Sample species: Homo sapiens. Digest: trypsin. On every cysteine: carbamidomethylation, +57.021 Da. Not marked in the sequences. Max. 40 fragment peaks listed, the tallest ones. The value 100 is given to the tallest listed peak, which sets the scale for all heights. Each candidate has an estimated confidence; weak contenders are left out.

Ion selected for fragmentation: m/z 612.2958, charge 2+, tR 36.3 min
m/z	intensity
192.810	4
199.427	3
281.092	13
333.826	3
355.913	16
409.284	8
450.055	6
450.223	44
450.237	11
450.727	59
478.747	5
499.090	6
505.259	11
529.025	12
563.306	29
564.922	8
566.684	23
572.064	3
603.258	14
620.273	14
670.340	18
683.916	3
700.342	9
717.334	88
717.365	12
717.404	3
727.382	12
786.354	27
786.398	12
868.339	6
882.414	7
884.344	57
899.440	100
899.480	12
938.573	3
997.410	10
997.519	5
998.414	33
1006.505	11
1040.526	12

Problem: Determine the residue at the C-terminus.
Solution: Residue: arginine (R).

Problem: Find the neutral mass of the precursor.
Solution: Evaluating 2 × (m/z − 1.00728) gives 1222.577 Da.

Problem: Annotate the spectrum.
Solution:
- 281.092: int LS(ph)
- 409.284: b_4-H3PO4
- 450.223: y_8-H3PO4^2+
- 505.259: y_4
- 563.306: p-H3PO4^2+
- 603.258: y_5-NH3
- 620.273: y_5
- 717.334: y_6
- 786.354: y_7-H3PO4
- 884.344: y_7
- 899.440: y_8-H3PO4
- 997.410: y_8

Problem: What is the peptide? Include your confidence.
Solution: LILS(ph)PDMQAR (prob. 0.99)

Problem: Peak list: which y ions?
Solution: y4, y5, y6, y7 and y8.